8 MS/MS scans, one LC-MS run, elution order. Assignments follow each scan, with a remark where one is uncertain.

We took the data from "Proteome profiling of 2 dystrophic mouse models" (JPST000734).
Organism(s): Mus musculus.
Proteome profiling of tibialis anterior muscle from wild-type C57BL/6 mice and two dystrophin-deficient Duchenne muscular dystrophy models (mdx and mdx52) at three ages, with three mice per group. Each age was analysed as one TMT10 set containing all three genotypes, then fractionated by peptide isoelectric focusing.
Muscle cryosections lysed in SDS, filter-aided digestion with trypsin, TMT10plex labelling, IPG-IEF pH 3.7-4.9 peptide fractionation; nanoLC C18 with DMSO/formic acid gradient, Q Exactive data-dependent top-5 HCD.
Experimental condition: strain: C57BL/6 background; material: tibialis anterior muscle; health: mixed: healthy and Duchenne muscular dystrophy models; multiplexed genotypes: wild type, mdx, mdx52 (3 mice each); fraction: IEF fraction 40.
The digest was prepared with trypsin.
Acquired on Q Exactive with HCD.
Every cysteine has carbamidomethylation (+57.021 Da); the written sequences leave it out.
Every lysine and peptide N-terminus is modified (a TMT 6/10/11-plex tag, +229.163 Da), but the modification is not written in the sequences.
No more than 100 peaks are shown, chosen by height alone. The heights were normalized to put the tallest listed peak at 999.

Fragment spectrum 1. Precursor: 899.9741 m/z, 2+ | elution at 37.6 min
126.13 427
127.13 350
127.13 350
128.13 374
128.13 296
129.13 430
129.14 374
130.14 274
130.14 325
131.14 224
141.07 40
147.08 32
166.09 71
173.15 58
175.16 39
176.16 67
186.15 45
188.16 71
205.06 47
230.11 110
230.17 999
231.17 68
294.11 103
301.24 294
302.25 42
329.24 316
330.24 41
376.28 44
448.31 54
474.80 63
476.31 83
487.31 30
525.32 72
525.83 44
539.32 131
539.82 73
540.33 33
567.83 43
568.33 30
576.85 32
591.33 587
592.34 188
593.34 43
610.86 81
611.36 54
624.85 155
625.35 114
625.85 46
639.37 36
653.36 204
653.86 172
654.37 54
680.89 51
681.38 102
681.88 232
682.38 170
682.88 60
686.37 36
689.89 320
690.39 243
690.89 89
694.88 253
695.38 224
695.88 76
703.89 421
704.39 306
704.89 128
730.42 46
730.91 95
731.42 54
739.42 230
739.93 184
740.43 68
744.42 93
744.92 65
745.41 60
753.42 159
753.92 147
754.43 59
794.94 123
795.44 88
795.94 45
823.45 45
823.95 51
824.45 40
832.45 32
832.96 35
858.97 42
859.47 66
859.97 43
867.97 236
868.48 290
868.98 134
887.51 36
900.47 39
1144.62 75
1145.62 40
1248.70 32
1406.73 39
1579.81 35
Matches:
- VFDKEGNGTVM(ox)GA, 99%
Modifications: oxidation on M11
Mass error: -0.0 ppm
Order not shown by the fragments: K4-G6, G12-A13
Interpreted peaks: 126.13 reporter | 127.13 reporter | 127.13 reporter | 128.13 reporter | 128.13 reporter | 129.13 reporter | 129.14 reporter | 130.14 reporter | 130.14 reporter | 131.14 reporter | 147.08 y2 | 230.11 y3-CH4SO | 230.17 cleaved tag | 231.17 cleaved tag isotope | 294.11 y3 | 301.24 a1 | 302.25 a1 isotope | 329.24 b1 | 330.24 b1 isotope | 448.31 a2 | 476.31 b2 | 567.83 b6++ | 568.33 b6++ isotope | 591.33 b3 | 592.34 b3 isotope | 593.34 b3 2nd isotope | 624.85 b7++ | 625.35 b7++ isotope | 625.85 b7++ 2nd isotope | 653.36 b8++ | 653.86 b8++ isotope | 654.37 b8++ 2nd isotope | 694.88 b9-H2O++ | 695.38 b9-H2O++ isotope | 695.88 b9-H2O++ 2nd isotope | 703.89 b9++ | 704.39 b9++ isotope | 704.89 b9++ 2nd isotope | 744.42 b10-H2O++ | 744.92 b10-H2O++ isotope | 745.41 b10-H2O++ 2nd isotope | 753.42 b10++ | 753.92 b10++ isotope | 754.43 b10++ 2nd isotope | 867.97 p-CH4SO++ | 868.48 p-CH4SO++ isotope | 868.98 p-CH4SO++ 2nd isotope | 1144.62 y10-CH4SO | 1145.62 y10-CH4SO isotope | 1248.70 b7

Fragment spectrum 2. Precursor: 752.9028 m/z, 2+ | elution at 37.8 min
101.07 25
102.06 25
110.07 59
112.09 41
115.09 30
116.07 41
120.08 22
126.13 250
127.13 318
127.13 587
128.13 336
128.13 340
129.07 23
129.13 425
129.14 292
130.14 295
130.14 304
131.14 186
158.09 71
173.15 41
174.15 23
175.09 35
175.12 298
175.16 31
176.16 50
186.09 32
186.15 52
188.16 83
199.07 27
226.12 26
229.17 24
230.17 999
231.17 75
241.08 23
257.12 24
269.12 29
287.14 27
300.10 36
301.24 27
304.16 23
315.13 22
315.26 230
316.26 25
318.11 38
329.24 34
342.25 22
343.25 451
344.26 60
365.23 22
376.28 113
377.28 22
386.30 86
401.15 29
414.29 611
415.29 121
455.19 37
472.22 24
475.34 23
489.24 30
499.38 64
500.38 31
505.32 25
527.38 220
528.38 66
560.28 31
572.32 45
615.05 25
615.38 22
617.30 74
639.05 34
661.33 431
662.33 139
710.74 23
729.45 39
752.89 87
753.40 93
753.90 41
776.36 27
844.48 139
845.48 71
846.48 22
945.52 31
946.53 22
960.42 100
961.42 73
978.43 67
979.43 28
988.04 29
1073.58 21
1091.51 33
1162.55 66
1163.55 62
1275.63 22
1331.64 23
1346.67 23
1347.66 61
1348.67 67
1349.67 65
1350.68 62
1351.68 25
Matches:
- LAIW(ox)DTAGQER, 90%
Modifications: oxidation on W4
Mass error: +1.7 ppm
Order not shown by the fragments: none
Interpreted peaks: 101.07 imm Q | 102.06 imm E | 112.09 imm R-NH3 | 126.13 reporter | 127.13 reporter | 127.13 reporter | 128.13 reporter | 128.13 reporter | 129.07 int. AG | 129.13 reporter | 129.14 reporter | 130.14 reporter | 130.14 reporter | 131.14 reporter | 158.09 y1-NH3 | 175.12 y1 | 186.09 int. GQ | 230.17 cleaved tag | 231.17 cleaved tag isotope | 257.12 int. AGQ | 287.14 y2-NH3 | 304.16 y2 | 315.13 int. GQE | 315.26 a1 | 316.26 a1 isotope | 318.11 int. W(ox)D | 343.25 b1 | 344.26 b1 isotope | 386.30 a2 | 414.29 b2 | 415.29 b2 isotope | 472.22 y4-NH3 | 489.24 y4 | 499.38 a3 | 500.38 a3 isotope | 527.38 b3 | 528.38 b3 isotope | 560.28 y5 | 661.33 y6 | 662.33 y6 isotope | 729.45 b4 | 776.36 y7 | 844.48 b5 | 845.48 b5 isotope | 846.48 b5 2nd isotope | 945.52 b6 | 946.53 b6 isotope | 960.42 y8-H2O | 961.42 y8-H2O isotope | 978.43 y8 | 979.43 y8 isotope | 1073.58 b8 | 1091.51 y9 | 1162.55 y10 | 1163.55 y10 isotope

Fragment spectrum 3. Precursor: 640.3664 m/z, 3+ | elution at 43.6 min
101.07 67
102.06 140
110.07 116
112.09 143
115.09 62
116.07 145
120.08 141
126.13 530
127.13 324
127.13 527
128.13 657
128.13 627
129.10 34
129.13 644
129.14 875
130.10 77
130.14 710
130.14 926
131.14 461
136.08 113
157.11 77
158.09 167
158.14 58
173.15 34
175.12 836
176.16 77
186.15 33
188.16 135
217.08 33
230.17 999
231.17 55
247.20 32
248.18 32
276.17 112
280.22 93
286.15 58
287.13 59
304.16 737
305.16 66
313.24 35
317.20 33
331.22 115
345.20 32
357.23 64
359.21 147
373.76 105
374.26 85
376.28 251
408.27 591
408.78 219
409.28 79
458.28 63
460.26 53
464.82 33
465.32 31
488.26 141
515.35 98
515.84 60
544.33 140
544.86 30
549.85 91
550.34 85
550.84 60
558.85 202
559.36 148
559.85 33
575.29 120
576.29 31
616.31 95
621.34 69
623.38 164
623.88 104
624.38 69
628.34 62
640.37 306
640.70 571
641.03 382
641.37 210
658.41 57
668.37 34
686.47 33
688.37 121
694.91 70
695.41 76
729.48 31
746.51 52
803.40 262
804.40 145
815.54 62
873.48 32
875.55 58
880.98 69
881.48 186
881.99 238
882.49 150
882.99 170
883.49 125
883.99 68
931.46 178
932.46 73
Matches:
- EESLDQLETLKR, 99%
Modifications: only the fixed ones
Mass error: -0.2 ppm
Order not shown by the fragments: T9-K11
Interpreted peaks: 101.07 imm Q | 102.06 imm E | 112.09 imm R-NH3 | 126.13 reporter | 127.13 reporter | 127.13 reporter | 128.13 reporter | 128.13 reporter | 129.13 reporter | 129.14 reporter | 130.14 reporter | 130.14 reporter | 131.14 reporter | 157.11 y1-H2O | 158.09 y1-NH3 | 175.12 y1 | 230.17 cleaved tag | 231.17 cleaved tag isotope | 331.22 a1 | 359.21 b1 | 373.76 y4++ | 374.26 y4++ isotope | 460.26 a2 | 488.26 b2 | 515.35 y2-NH3 | 549.85 y7-H2O++ | 550.34 y7-H2O++ isotope | 550.84 y7-H2O++ 2nd isotope | 558.85 y7++ | 559.36 y7++ isotope | 559.85 y7++ 2nd isotope | 575.29 b3 | 576.29 b3 isotope | 640.37 p+++ | 640.70 p+++ isotope | 641.03 p+++ 2nd isotope | 641.37 p+++ 3rd isotope | 688.37 b4 | 729.48 y4-NH3 | 746.51 y4 | 803.40 b5 | 804.40 b5 isotope | 875.55 y5 | 931.46 b6 | 932.46 b6 isotope

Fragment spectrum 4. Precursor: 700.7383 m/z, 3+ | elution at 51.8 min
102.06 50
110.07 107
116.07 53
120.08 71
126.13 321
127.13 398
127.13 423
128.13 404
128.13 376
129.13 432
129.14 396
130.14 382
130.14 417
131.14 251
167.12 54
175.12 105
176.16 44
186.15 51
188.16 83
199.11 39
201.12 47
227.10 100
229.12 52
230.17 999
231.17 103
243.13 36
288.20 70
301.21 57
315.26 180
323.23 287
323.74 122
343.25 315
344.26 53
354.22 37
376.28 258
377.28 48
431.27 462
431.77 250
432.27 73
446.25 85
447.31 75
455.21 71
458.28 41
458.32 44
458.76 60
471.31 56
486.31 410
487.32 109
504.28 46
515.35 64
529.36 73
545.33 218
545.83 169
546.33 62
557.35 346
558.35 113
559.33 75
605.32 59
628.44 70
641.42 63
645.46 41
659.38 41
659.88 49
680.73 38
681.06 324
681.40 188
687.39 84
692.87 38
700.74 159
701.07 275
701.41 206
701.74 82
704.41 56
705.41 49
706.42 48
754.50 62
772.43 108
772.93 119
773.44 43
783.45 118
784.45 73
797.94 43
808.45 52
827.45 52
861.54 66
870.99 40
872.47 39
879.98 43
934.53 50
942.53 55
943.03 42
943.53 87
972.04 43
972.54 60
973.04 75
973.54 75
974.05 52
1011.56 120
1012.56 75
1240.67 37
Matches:
- LE(me)APELDLDSELRK, 90%
Modifications: methylation on E2
Mass error: +2.4 ppm
Order not shown by the fragments: P4-E5, L6-D7, L8-D9, S10-E11, L12-R13
Interpreted peaks: 102.06 imm E | 126.13 reporter | 127.13 reporter | 127.13 reporter | 128.13 reporter | 128.13 reporter | 129.13 reporter | 129.14 reporter | 130.14 reporter | 130.14 reporter | 131.14 reporter | 199.11 int. PE-CO | 201.12 int. LD-CO | 227.10 int. PE | 229.12 int. LD | 230.17 cleaved tag | 231.17 cleaved tag isotope | 243.13 int. EL | 315.26 a1 | 323.23 y3++ | 323.74 y3++ isotope | 343.25 b1 | 344.26 b1 isotope | 376.28 y1 | 377.28 y1 isotope | 431.27 y5++ | 431.77 y5++ isotope | 432.27 y5++ 2nd isotope | 455.21 int. PELD | 458.32 a2 | 486.31 b2 | 487.32 b2 isotope | 515.35 y2-NH3 | 529.36 a3 | 545.33 y7++ | 545.83 y7++ isotope | 546.33 y7++ 2nd isotope | 557.35 b3 | 558.35 b3 isotope | 628.44 y3-NH3 | 645.46 y3 | 659.38 y9++ | 659.88 y9++ isotope | 700.74 p+++ | 701.07 p+++ isotope | 701.41 p+++ 2nd isotope | 701.74 p+++ 3rd isotope | 772.43 y11++ | 772.93 y11++ isotope | 773.44 y11++ 2nd isotope | 783.45 b5 | 784.45 b5 isotope | 861.54 y5 | 1011.56 b7 | 1012.56 b7 isotope

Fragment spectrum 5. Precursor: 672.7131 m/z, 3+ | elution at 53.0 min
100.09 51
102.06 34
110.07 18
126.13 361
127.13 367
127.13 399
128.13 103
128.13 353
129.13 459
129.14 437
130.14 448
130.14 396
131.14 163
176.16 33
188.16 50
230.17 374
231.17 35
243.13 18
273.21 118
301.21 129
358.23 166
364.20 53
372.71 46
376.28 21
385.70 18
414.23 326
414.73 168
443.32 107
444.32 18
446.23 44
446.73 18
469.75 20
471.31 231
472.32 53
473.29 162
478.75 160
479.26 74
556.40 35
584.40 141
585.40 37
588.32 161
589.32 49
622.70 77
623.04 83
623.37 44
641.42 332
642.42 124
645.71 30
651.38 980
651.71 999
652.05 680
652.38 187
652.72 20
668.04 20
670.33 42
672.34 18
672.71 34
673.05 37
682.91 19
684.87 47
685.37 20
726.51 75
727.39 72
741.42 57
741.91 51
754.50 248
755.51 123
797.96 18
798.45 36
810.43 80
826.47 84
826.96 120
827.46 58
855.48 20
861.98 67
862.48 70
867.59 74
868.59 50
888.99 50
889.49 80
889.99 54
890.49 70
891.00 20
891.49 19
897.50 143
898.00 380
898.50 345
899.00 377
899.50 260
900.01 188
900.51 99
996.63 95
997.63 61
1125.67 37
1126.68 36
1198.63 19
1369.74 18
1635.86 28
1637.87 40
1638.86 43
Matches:
- AGLLGLLEEM(ox)RDD(-h2o)K, 90%
Modifications: oxidation on M10 and dehydration on D13
Mass error: +2.4 ppm
Order not shown by the fragments: none
Interpreted peaks: 102.06 imm E | 126.13 reporter | 127.13 reporter | 127.13 reporter | 128.13 reporter | 128.13 reporter | 129.13 reporter | 129.14 reporter | 130.14 reporter | 130.14 reporter | 131.14 reporter | 230.17 cleaved tag | 231.17 cleaved tag isotope | 273.21 a1 | 301.21 b1 | 358.23 b2 | 364.20 y4-NH3++ | 372.71 y4++ | 376.28 y1 | 414.23 y5-CH4SO++ | 414.73 y5-CH4SO++ isotope | 443.32 a3 | 444.32 a3 isotope | 446.23 y5++ | 446.73 y5++ isotope | 471.31 b3 | 472.32 b3 isotope | 473.29 y2 | 556.40 a4 | 584.40 b4 | 585.40 b4 isotope | 588.32 y3 | 589.32 y3 isotope | 641.42 b5 | 642.42 b5 isotope | 651.38 p-CH4SO+++ | 651.71 p-CH4SO+++ isotope | 652.05 p-CH4SO+++ 2nd isotope | 652.38 p-CH4SO+++ 3rd isotope | 672.71 p+++ | 673.05 p+++ isotope | 726.51 a6 | 727.39 y4-NH3 | 754.50 b6 | 755.51 b6 isotope | 827.46 y5-CH4SO | 867.59 b7 | 868.59 b7 isotope | 996.63 b8 | 997.63 b8 isotope | 1125.67 b9 | 1126.68 b9 isotope | 1198.63 y8-CH4SO

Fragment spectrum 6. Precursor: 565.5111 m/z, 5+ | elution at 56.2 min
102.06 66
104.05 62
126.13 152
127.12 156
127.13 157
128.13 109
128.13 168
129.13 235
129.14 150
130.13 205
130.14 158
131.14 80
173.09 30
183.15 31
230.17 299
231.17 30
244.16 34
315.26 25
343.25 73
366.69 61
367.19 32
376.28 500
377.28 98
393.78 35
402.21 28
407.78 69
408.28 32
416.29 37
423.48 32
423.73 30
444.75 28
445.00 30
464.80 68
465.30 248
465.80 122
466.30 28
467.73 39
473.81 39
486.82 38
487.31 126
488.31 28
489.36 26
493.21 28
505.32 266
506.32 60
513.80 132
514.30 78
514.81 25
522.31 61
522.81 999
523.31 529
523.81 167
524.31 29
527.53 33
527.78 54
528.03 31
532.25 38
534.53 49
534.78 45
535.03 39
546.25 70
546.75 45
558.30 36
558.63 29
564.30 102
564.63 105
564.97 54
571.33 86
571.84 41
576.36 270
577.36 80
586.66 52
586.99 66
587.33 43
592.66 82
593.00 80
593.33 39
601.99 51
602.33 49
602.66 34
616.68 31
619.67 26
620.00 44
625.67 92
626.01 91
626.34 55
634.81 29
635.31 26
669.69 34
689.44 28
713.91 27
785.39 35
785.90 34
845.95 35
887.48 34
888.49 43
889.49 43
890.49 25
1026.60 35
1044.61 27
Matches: no confident match

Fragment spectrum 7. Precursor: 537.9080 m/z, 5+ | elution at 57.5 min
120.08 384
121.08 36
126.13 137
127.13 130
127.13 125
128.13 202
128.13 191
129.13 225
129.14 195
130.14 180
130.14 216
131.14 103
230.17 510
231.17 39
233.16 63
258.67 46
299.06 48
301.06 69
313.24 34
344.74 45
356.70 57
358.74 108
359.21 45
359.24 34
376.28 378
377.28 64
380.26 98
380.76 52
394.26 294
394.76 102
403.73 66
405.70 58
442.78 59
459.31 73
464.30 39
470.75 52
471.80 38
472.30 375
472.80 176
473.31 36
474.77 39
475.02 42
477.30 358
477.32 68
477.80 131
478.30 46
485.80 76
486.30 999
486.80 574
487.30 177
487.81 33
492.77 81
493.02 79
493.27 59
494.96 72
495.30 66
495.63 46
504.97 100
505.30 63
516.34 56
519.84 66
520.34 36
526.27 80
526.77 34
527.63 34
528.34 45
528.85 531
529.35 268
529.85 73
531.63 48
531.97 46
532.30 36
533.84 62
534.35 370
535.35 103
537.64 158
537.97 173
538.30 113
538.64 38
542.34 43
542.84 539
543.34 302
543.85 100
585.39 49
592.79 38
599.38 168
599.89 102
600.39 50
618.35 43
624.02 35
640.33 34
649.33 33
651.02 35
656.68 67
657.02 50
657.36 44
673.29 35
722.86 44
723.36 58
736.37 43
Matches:
- EKAPSIIFIDELDAIGTK with a potassium ion in place of a proton (+37.956 Da); the site is not settled, 90%
Interpreted peaks: 120.08 imm F | 121.08 imm F isotope | 126.13 reporter | 127.13 reporter | 127.13 reporter | 128.13 reporter | 128.13 reporter | 129.13 reporter | 129.14 reporter | 130.14 reporter | 130.14 reporter | 131.14 reporter | 230.17 cleaved tag | 231.17 cleaved tag isotope | 258.67 y3-H2O++ | 358.74 b2++ | 359.21 b1 | 359.24 b2++ isotope | 376.28 y1 | 377.28 y1 isotope | 394.26 b3++ | 394.76 b3++ isotope | 442.78 b4++ | 459.31 y2-H2O | 477.30 b5-H2O++ | 477.32 y2 | 477.80 b5-H2O++ isotope | 478.30 b5-H2O++ 2nd isotope | 486.30 b5++ | 486.80 b5++ isotope | 487.30 b5++ 2nd isotope | 487.81 b5++ 3rd isotope | 516.34 y3-H2O | 533.84 b6-H2O++ | 534.35 y3 | 535.35 y3 isotope | 542.84 b6++ | 543.34 b6++ isotope | 543.85 b6++ 2nd isotope | 599.38 b7++ | 599.89 b7++ isotope | 600.39 b7++ 2nd isotope | 736.37 y11-NH3++

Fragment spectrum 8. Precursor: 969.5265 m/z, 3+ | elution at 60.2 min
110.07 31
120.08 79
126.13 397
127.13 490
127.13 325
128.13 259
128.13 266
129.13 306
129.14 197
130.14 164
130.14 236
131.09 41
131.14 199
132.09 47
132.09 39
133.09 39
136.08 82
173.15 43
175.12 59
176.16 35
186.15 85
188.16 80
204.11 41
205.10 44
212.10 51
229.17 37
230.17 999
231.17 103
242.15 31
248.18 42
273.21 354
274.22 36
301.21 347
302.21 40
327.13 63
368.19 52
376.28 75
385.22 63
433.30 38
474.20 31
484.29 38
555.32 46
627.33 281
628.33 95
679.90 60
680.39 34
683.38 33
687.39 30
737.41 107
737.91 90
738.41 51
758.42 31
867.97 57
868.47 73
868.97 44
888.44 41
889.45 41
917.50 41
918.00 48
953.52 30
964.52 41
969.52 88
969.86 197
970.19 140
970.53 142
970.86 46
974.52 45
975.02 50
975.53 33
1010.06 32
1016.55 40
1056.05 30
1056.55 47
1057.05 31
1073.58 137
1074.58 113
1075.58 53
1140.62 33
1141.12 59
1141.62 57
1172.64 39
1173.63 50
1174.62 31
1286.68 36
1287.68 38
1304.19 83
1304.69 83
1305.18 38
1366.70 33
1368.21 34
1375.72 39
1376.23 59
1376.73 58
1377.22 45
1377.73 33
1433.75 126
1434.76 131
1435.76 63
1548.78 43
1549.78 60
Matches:
- APNDFNLKDFNVGGYIQAVLD(-h2o)R, 90%
Modifications: dehydration on D21
Mass error: +2.9 ppm
Order not shown by the fragments: P2-D4, F5-N6, L20-D21
Interpreted peaks: 120.08 imm F | 126.13 reporter | 127.13 reporter | 127.13 reporter | 128.13 reporter | 128.13 reporter | 129.13 reporter | 129.14 reporter | 130.14 reporter | 130.14 reporter | 131.14 reporter | 136.08 imm Y | 175.12 y1 | 212.10 int. PN | 230.17 cleaved tag | 231.17 cleaved tag isotope | 242.15 int. IQ | 273.21 a1 | 274.22 a1 isotope | 301.21 b1 | 302.21 b1 isotope | 327.13 int. PND | 368.19 y3-NH3 | 385.22 y3 | 474.20 int. PNDF | 484.29 y4 | 555.32 y5 | 627.33 b4 | 628.33 b4 isotope | 679.90 b8++ | 680.39 b8++ isotope | 683.38 y6 | 737.41 b9++ | 737.91 b9++ isotope | 738.41 b9++ 2nd isotope | 867.97 b11++ | 868.47 b11++ isotope | 868.97 b11++ 2nd isotope | 888.44 b6 | 889.45 b6 isotope | 917.50 b12++ | 918.00 b12++ isotope | 953.52 y15++ | 969.52 p+++ | 969.86 p+++ isotope | 970.19 p+++ 2nd isotope | 970.53 p+++ 3rd isotope | 974.52 b14++ | 975.02 b14++ isotope | 975.53 b14++ 2nd isotope | 1010.06 y16++ | 1016.55 y9 | 1056.05 b15++ | 1056.55 y10-NH3 | 1073.58 y10 | 1074.58 y10 isotope | 1075.58 y10 2nd isotope | 1140.62 y18++ | 1141.12 y18++ isotope | 1141.62 y18++ 2nd isotope | 1172.64 y11 | 1173.63 y11 isotope | 1286.68 y12 | 1287.68 y12 isotope | 1433.75 y13 | 1434.76 y13 isotope | 1435.76 y13 2nd isotope | 1548.78 y14 | 1549.78 y14 isotope